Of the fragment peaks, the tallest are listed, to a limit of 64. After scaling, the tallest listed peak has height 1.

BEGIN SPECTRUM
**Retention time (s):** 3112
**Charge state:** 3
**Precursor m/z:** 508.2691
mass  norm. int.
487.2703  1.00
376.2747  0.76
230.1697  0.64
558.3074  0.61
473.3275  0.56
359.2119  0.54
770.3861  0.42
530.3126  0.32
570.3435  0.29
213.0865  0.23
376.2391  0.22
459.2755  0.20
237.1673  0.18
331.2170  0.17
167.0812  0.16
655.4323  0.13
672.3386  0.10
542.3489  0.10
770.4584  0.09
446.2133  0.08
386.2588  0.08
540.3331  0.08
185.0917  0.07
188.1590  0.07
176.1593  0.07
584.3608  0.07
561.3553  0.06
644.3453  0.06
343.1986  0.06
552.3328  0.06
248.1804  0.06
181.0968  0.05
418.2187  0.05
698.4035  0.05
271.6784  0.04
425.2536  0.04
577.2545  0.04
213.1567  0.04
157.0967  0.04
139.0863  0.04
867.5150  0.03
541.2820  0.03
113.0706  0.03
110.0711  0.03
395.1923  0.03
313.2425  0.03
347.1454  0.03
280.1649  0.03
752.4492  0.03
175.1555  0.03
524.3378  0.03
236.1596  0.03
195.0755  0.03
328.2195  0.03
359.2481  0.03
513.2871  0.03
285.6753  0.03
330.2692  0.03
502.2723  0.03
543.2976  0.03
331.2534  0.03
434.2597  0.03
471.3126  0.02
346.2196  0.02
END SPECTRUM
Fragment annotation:
m/z 376.27: y1
m/z 473.33: y2
m/z 237.17: y2^2
m/z 359.21: b1
m/z 487.27: b2
m/z 558.31: b3
m/z 770.39: b5
m/z 359.25: y1-17
m/z 542.35: y3-98
m/z 271.68: y3-98^2
m/z 655.43: y4-98
m/z 328.22: y4-98^2
m/z 770.46: y5-98
m/z 867.52: y6-98
m/z 434.26: y6-98^2
m/z 541.28: b3-17
m/z 331.22: a1
m/z 459.28: a2
m/z 530.31: a3
m/z 185.09: PD-28 internal
m/z 213.09: PD internal
m/z 230.17: whole tag
Best match: (tmt)-EQAPDIS(ph)PK(tmt) (0.99)
Modified residues: a TMT 6/10/11-plex tag on the N-terminus, phosphorylation on S7 and a TMT 6/10/11-plex tag on K9
Molecular formula: C58[13C]8H110N13[15N]2O23P
Calculated mass: 1521.7846 Da
Matched intensity: 72%
Protein match: Probable helicase senataxin (SETX, Q7Z333)
Location: 941-949
Neutral mass: 1521.785 Da
Order not fixed by the main ion series: P4-D5, I6-S7

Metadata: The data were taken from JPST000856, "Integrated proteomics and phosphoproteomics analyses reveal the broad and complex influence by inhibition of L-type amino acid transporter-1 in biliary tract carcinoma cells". The sample was taken from Homo sapiens. Conditions of this sample: strain: KKU-213; material: biliary tract cancer cells; extract: IMAC phosphopeptide enrichment. The proteins underwent trypsin digestion. MS/MS acquired on Q Exactive.